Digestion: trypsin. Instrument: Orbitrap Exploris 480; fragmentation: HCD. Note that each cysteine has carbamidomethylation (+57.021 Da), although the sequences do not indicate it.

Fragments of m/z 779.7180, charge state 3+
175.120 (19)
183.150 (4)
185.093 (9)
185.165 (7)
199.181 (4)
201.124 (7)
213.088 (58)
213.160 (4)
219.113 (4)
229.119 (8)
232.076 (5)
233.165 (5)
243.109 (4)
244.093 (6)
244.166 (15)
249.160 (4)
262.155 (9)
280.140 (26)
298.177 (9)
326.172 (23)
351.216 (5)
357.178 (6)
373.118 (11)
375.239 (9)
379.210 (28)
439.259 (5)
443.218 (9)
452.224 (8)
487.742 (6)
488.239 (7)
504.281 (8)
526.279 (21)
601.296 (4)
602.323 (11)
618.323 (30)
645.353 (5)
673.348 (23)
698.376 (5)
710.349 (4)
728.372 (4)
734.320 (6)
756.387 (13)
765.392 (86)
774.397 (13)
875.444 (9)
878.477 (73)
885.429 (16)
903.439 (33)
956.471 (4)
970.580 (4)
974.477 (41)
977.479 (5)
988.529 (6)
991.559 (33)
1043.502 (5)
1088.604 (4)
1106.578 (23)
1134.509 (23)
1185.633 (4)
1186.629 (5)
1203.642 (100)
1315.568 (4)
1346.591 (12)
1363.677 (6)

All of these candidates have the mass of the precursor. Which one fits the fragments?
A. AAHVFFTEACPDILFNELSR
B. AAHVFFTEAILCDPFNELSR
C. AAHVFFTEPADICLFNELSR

AAHVFFTEACPDILFNELSR (A). Matching b and y ions: 22 for A, 17 for B and 14 for C.

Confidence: very high, 99%
Peak labels: 175.120 y1; 185.093 internal-PD-CO; 201.124 internal-LS; 213.088 internal-PD; 229.119 internal-DI; 232.076 internal-AC; 244.093 internal-NE; 262.155 y2; 280.140 b3; 326.172 internal-PDI; 351.216 a4; 357.178 internal-NEL; 373.118 internal-CPD; 375.239 y3; 379.210 b4; 439.259 internal-PDIL; 443.218 b8-H2O++; 452.224 b8++; 487.742 b9++; 504.281 y4; 526.279 b5; 601.296 y5-NH3; 602.323 y10++; 618.323 y5; 645.353 a6; 673.348 b6; 756.387 b7-H2O; 765.392 y6; 774.397 b7; 875.444 a8; 878.477 y7; 885.429 b8-H2O; 903.439 b8; 956.471 b9-H2O; 974.477 b9; 991.559 y8; 1134.509 b10; 1185.633 y10-H2O; 1186.629 y10-H2O isotope; 1203.642 y10; 1346.591 b12; 1363.677 y11